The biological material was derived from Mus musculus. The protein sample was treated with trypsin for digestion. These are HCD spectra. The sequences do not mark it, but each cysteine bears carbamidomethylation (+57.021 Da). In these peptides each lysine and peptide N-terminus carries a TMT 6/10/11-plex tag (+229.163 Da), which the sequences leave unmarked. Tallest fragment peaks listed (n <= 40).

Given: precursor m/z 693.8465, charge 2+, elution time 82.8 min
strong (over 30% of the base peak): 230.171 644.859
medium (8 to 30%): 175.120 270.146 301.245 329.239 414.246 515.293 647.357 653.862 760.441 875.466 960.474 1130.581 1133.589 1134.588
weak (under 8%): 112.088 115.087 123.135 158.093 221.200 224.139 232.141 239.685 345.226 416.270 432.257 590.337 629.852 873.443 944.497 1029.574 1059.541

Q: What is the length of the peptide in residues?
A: Length: 11 residues.

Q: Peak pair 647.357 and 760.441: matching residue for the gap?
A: The separation is 113.084, consistent with leucine or isoleucine (L/I) at residue mass 113.084.

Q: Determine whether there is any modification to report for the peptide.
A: Yes - phosphorylation on S8.

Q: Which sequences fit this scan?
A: VSSSGLDS[+79.9663]LGR, 0.99

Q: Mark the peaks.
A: [(112.088, "Imm-R-NH3"), (158.093, "y1-NH3+"), (175.120, "y1+"), (230.171, "cleaved tag"), (232.141, "y2+"), (301.245, "a1+"), (329.239, "b1+"), (345.226, "y3+"), (414.246, "y4-H3PO4+"), (416.270, "b2+"), (590.337, "b4+"), (644.859, "p-H3PO4++"), (647.357, "b5+"), (760.441, "b6+"), (873.443, "y9-H3PO4+"), (875.466, "b7+"), (944.497, "b8-H3PO4+"), (960.474, "y10-H3PO4+")]

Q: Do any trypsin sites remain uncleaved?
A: No missed sites.

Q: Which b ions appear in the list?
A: b1, b2, b4, b5, b6 and b7.

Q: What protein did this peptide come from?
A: Liprin-alpha-3 (Ppfia3, P60469), residues 638 to 648.